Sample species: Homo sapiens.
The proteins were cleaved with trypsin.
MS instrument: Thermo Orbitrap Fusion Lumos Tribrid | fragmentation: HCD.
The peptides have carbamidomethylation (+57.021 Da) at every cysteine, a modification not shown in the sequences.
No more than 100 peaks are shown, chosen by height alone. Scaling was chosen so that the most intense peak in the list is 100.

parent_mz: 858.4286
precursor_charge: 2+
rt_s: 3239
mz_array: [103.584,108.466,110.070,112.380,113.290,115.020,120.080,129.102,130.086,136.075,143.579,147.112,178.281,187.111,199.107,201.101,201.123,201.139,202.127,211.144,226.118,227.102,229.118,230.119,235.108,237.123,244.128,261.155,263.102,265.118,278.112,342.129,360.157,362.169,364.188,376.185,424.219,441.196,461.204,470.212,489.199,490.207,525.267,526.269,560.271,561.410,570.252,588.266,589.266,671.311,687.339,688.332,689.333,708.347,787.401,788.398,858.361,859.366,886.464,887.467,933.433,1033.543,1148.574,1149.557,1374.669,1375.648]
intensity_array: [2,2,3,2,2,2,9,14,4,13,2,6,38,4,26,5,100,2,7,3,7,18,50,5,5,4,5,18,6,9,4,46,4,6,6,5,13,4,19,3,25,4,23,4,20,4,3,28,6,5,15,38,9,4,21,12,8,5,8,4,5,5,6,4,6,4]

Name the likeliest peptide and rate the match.
DLLPEDFVVYTYNK
Confidence: very strong

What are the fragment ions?
201.123 a2 | 229.118 b2 | 342.129 internal-PED | 688.332 y5 | 588.266 internal-PEDFV | 199.107 internal-PE-CO | 489.199 internal-PEDF | 525.267 y4 | 787.401 y6 | 227.102 internal-PE | 261.155 y2 | 687.339 internal-PEDFVV | 129.102 y1-H2O | 136.075 immonium Y | 424.219 y3 | 788.398 y6 M+1 | 265.118 internal-YT | 689.333 y5 M+1 | 120.080 immonium F | 886.464 y7 | 202.127 a2 M+1 | 364.188 internal-VYT | 1148.574 y9 | 362.169 internal-DFV | 1374.669 y11 | 263.102 internal-DF | 589.266 internal-PEDFV M+1 | 147.112 y1 | 1033.543 y8 | 671.311 y5-NH3 | 230.119 b2 M+1 | 235.108 internal-DF-CO | 244.128 y2-NH3 | 526.269 y4 M+1 | 130.086 y1-NH3 | 237.123 internal-YT-CO | 887.467 y7 M+1 | 278.112 internal-YN | 490.207 internal-PEDF M+1 | 211.144 internal-LP

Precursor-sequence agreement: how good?
The m/z should be 858.4300 in theory, so the error is -1.6 ppm.